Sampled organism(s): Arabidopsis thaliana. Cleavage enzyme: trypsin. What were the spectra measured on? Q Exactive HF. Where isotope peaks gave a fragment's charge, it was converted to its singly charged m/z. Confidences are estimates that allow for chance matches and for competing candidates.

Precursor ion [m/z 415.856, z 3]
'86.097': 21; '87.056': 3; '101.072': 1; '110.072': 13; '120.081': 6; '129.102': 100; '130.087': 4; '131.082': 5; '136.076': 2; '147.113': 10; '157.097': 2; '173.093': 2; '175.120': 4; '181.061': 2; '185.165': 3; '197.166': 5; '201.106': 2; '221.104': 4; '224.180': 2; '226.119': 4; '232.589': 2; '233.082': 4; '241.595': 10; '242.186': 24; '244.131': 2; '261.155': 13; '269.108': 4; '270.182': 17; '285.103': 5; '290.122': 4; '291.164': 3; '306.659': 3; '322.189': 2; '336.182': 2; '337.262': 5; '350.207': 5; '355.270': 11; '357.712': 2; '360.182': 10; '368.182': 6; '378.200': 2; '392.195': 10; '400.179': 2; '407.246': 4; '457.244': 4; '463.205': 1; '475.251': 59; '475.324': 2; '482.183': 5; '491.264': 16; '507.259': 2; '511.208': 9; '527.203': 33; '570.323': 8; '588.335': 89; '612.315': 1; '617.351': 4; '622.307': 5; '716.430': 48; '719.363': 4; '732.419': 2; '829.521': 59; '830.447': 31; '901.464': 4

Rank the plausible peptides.
HM(+15.99)QNPMVMNK
Confidence: 99%
Runners-up: none

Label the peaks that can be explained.
129.102  y1-H2O+
527.203  b4+
491.264  y4+
261.155  y2+
110.072  immonium H
392.195  y3+
360.182  y6++
147.113  y1+
131.082  y2++
622.307  y5+
285.103  b2+
221.104  b2-CH4SO+
719.363  y6+
130.087  y1-NH3+
87.056  immonium N
244.131  y2-NH3+
463.205  b4-CH4SO+
101.072  immonium Q

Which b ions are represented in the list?
b2 and b4.